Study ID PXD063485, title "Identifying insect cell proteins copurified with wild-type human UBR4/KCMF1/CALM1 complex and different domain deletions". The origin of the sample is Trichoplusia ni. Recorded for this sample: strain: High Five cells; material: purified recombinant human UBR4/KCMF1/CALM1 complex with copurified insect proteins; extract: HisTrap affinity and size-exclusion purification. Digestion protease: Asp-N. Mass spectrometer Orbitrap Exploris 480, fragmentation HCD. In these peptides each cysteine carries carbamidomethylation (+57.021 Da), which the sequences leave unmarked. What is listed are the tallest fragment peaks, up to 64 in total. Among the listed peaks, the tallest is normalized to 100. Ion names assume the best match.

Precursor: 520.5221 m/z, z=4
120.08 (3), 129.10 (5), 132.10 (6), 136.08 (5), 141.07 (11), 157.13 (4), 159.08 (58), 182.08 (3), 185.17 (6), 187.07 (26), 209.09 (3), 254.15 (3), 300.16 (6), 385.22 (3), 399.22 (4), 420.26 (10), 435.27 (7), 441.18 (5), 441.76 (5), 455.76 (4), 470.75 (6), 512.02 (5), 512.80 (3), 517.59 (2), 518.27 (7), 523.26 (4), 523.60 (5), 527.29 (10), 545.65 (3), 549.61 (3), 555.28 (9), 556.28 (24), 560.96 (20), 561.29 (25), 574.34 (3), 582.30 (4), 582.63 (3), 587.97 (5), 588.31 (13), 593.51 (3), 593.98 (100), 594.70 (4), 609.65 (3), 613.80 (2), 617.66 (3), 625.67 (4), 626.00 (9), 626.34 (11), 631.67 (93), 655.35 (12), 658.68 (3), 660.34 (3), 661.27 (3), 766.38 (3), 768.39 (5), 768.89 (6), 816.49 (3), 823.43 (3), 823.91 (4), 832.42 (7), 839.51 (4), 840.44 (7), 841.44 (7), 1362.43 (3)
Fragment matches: y1 at 132.10 | a2 at 159.08 | b2 at 187.07 | b3 at 300.16 | internal-LRD at 385.22 | y13^3 at 518.27 | y9^2 at 556.28 | y14^3 at 560.96 | y14^3 iso1 at 561.29 | y5 at 574.34 | y15^3 at 593.98 | y10^2 at 613.80 | y16^3 at 631.67 | y17^3 at 655.35 | y13-NH3^2 at 768.39 | y13-NH3^2 iso1 at 768.89 | y14-NH3^2 at 832.42 | y7 at 840.44 | y7 iso1 at 841.44
Proposed peptide: DALVQGLRDRDHENRATI - 0.99
Modifications: none | Monoisotopic mass: 2078.0617 Da | Precursor mass error: -1.2 ppm | Matched intensity: 65% | Bonds covered: 10 of 17 | Order taken from the database: G6-R8, R10-D11, H12-E13, N14-T17